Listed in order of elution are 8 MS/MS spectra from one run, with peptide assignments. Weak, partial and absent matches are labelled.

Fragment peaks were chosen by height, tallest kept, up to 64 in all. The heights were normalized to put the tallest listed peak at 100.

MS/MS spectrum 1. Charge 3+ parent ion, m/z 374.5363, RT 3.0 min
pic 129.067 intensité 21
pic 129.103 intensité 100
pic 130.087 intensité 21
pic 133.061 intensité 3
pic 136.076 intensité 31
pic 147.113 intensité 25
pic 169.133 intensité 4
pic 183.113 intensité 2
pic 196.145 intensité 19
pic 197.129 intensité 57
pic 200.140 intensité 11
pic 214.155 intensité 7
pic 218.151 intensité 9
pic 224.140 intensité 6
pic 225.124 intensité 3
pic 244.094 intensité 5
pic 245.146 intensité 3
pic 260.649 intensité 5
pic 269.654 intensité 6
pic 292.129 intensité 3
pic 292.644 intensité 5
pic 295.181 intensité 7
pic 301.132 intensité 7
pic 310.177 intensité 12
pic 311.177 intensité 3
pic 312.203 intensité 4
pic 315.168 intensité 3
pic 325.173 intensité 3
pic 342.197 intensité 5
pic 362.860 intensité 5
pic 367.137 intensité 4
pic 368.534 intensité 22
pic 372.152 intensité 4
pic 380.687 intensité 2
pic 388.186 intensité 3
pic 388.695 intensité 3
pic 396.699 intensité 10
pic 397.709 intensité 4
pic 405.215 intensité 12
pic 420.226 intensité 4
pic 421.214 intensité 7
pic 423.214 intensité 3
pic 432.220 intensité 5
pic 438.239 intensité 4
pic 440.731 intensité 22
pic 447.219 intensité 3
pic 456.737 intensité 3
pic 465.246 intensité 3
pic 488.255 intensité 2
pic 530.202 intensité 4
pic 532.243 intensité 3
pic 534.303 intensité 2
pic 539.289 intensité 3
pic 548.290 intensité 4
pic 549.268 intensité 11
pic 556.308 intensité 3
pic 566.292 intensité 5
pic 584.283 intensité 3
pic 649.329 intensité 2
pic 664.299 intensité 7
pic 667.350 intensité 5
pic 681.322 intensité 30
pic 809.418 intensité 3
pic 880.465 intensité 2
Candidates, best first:
- QIAKDQQYK (99%)
Modifications: none; Molecular formula: C49H80N14O16; Mass error: -0.5 ppm; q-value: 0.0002; Measured neutral mass: 1120.587 Da
Assigned peaks:
129.103: y1-H2O
136.076: imm. Y
681.322: y5
147.113: y1
440.731: y7 2+
368.534: parent-H2O 3+
130.087: y1-NH3
310.177: y2
405.215: y6 2+
200.140: internal AK
549.268: y4-NH3
396.699: y6-NH3 2+
664.299: y5-NH3
214.155: a2
421.214: y3-NH3
295.181: b3-H2O
269.654: b5-H2O 2+
224.140: b2-H2O
244.094: internal DQ
566.292: y4
432.220: y7-NH3 2+
667.350: b6-NH3
372.152: internal DQQ
420.226: y3-H2O
438.239: y3
397.709: b7-H2O 2+
225.124: b2-NH3
315.168: internal AKD
809.418: y6
292.129: internal QY
556.308: b5
539.289: b5-NH3
880.465: y7
488.255: b8 2+

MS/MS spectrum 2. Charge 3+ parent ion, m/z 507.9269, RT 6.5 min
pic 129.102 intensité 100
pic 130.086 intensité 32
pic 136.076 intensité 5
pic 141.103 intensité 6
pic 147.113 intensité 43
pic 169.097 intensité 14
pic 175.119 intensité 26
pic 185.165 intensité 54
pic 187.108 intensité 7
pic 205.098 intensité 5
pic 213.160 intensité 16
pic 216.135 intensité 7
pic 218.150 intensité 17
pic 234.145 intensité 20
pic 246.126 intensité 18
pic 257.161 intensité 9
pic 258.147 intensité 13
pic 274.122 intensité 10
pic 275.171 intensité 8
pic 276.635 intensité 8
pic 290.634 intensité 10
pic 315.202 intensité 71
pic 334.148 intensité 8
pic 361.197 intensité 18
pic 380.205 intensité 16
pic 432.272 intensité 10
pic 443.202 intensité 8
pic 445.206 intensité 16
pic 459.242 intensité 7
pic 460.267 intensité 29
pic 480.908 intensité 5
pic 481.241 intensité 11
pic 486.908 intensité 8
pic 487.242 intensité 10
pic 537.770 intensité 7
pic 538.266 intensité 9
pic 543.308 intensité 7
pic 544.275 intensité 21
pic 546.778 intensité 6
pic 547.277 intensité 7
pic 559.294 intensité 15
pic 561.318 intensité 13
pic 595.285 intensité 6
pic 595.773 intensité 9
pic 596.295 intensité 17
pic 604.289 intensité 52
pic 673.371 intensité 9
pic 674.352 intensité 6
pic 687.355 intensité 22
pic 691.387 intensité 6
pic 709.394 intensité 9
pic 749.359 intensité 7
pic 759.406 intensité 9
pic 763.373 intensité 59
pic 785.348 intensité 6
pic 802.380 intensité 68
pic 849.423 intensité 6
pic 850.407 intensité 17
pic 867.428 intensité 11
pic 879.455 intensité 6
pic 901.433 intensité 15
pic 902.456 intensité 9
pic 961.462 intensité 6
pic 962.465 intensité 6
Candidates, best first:
- RGFVTSDSKNDPAK (99%)
Modifications: none; Molecular formula: C64H104N20O23; Mass error: +0.4 ppm; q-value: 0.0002; Measured neutral mass: 1520.759 Da
Assigned peaks:
129.102: y1-H2O
315.202: y3
763.373: b7
604.289: b11 2+
147.113: y1
130.086: y1-NH3
460.267: b4
544.275: y5
361.197: b3
218.150: y2
850.407: b8
445.206: internal DSKN
380.205: y7 2+
169.097: internal PA
561.318: b5
481.241: y9 2+
432.272: a4
759.406: y7
595.773: b11-NH3 2+
538.266: b10-NH3 2+
216.135: internal SK
547.277: b10 2+ M+1
537.770: b10-H2O 2+
543.308: b5-H2O
141.103: internal PA-CO
595.285: b11-H2O 2+
962.465: y9 M+1
961.462: y9
546.778: b10 2+
205.098: internal GF

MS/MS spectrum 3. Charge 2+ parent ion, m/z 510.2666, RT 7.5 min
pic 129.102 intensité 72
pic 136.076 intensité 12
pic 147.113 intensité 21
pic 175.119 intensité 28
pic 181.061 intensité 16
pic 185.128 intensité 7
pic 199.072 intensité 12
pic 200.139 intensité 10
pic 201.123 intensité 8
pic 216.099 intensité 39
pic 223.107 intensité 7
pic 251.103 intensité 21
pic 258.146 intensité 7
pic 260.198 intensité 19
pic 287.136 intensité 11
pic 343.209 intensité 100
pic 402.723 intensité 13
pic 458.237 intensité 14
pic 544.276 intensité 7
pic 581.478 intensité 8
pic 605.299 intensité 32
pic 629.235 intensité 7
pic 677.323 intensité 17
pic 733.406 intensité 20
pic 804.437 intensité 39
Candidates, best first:
- SQAKFDPAR (99%)
Modifications: none; Molecular formula: C44H70N14O14; Mass error: -0.9 ppm; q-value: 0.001; Measured neutral mass: 1018.519 Da
Assigned peaks:
343.209: y3
216.099: b2
804.437: y7
605.299: y5
175.119: y1
733.406: y6
677.323: b6
458.237: y4
402.723: y7 2+
199.072: b2-NH3
287.136: b3
200.139: internal AK

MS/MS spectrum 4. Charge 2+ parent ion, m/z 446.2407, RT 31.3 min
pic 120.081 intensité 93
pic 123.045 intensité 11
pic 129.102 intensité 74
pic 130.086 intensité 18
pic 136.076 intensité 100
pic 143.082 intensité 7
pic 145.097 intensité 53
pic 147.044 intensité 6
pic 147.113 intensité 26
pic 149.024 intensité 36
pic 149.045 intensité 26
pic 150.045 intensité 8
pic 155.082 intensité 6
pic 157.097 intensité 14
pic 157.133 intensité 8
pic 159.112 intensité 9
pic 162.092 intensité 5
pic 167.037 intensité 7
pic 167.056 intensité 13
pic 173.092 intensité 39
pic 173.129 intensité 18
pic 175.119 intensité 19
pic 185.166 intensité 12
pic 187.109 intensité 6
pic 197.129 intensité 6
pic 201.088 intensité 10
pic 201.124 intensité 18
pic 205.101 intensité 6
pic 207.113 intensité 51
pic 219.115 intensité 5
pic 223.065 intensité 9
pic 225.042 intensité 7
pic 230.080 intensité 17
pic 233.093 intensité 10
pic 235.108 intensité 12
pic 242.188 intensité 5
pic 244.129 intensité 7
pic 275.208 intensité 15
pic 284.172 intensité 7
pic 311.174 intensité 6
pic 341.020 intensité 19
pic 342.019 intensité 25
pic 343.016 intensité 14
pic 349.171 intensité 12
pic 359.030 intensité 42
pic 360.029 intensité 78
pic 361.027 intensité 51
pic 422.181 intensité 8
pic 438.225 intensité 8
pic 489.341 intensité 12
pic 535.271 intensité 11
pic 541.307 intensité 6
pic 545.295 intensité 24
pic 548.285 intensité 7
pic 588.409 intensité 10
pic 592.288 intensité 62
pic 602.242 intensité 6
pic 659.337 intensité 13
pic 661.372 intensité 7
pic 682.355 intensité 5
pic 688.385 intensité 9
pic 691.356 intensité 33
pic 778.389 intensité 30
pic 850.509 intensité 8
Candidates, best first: no confident match
Measured neutral mass: 890.467 Da
Some peaks fit a peptide that may have been co-isolated: TAAENDFVTLKK, charge 3, m/z 446.24; its peaks: y1 147.113, b2 173.092, b3 244.129, y2 275.208, y4 489.341, y5 588.409, b6 602.242, y7 850.509

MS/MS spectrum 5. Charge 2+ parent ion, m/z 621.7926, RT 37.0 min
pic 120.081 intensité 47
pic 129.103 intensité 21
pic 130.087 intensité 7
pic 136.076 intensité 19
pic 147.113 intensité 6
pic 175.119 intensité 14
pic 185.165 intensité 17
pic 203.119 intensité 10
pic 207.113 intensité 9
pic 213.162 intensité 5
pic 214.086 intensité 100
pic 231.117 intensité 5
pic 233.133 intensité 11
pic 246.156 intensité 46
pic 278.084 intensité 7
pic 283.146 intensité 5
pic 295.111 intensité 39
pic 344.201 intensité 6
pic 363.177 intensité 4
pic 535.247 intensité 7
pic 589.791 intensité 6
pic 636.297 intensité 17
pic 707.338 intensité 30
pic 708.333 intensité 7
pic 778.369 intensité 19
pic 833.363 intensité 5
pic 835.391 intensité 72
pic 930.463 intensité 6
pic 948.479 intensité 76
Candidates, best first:
- FM[Oxidation]LGAATSSDAR (99%)
Modifications: oxidation on M2; Molecular formula: C51H83N15O19S; Mass error: -0.3 ppm; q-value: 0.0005; Measured neutral mass: 1241.571 Da
Assigned peaks:
948.479: y10
835.391: y9
120.081: imm. F
246.156: y2
295.111: b2
707.338: y7
778.369: y8
636.297: y6
175.119: y1
535.247: y5
708.333: b7
930.463: y10-H2O
589.791: parent-CH4SO 2+

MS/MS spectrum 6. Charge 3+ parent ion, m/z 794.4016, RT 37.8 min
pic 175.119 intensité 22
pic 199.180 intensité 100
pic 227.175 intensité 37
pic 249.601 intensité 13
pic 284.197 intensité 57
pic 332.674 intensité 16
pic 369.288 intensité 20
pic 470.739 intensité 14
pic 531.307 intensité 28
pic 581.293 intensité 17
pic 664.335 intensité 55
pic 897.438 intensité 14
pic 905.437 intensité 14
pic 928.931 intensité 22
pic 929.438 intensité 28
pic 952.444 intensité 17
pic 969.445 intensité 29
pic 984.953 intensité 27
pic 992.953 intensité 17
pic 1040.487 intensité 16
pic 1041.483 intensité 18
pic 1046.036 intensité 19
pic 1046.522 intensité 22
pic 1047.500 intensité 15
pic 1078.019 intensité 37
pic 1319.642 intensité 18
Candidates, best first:
- IIGLQSGSNKGASQAGM[Oxidation]TPYGATR (90%)
Modifications: oxidation on M17; Molecular formula: C99H165N31O35S; Mass error: +1.0 ppm; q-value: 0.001; Measured neutral mass: 2380.183 Da
Assigned peaks:
199.180: a2
284.197: b3
664.335: y6
1078.019: y22 2+
227.175: b2
969.445: y9
929.438: y19 2+ M+1
928.931: y19 2+
175.119: y1
1319.642: y14-CH4SO
1041.483: y10 M+1
992.953: y20 2+
1040.487: y10
332.674: y6 2+

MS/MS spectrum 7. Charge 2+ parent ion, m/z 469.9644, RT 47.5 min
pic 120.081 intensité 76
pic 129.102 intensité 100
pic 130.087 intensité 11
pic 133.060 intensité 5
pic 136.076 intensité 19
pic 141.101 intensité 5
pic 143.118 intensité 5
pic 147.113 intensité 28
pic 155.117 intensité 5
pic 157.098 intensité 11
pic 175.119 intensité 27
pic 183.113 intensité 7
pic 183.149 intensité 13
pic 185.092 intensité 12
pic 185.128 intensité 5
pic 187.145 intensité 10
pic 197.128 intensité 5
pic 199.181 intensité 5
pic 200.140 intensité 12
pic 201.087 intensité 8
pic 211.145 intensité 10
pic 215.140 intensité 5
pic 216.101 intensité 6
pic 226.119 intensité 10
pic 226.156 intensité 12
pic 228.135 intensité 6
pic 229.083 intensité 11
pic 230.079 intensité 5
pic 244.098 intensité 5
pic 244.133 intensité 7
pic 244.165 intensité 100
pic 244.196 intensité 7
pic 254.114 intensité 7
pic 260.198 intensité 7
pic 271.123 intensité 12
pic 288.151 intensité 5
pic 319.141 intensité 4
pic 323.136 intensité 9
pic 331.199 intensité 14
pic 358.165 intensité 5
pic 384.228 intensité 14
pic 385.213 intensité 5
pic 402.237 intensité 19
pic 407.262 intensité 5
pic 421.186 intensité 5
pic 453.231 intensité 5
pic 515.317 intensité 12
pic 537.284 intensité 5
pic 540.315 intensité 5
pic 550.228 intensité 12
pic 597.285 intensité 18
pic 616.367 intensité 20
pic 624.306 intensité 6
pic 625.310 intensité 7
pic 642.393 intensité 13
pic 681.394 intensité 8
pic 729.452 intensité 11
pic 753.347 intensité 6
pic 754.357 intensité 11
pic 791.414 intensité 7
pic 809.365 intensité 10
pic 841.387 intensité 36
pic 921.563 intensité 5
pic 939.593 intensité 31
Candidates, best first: no peptide assigned
Measured neutral mass: 937.914 Da

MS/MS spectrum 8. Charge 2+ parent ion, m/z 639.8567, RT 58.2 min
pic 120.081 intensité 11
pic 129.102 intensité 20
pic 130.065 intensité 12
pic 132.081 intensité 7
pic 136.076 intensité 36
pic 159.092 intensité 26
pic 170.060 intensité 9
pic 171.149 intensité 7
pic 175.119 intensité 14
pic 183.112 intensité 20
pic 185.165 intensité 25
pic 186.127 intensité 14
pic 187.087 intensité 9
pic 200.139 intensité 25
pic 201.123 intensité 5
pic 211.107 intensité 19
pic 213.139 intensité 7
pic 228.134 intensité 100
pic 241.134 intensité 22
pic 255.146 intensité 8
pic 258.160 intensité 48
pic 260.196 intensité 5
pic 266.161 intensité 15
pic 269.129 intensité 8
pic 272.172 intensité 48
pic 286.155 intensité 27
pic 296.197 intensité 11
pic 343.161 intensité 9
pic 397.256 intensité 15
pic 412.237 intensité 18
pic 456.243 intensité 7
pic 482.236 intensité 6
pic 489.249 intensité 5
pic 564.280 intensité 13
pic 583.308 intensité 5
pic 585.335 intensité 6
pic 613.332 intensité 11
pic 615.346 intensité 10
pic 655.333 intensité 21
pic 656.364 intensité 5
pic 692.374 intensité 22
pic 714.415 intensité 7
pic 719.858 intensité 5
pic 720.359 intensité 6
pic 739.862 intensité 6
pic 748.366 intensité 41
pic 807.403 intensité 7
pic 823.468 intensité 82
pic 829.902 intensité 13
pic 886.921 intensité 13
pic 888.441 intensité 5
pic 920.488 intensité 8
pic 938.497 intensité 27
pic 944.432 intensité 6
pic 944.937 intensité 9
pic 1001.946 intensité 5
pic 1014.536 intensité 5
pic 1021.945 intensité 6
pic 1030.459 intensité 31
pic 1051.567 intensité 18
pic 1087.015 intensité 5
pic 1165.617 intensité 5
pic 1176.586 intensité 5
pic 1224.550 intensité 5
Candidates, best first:
- LNIDPLSEHKI (99%)
Modifications: none; Molecular formula: C57H95N15O18; Mass error: +0.7 ppm; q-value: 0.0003; Measured neutral mass: 1277.699 Da
Assigned peaks:
228.134: b2
823.468: y7
938.497: y8
200.139: a2
692.374: internal PLSEHK
211.107: b2-NH3
412.237: y7 2+
1051.567: y9
397.256: y3
564.280: internal PLSEH
613.332: y5
343.161: internal NID
920.488: y8-H2O
456.243: b4
482.236: internal SEHK
1165.617: y10
260.196: y2
583.308: y10 2+

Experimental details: Proteins were subjected to digestion with trypsin. What were the spectra measured on? Q Exactive HF.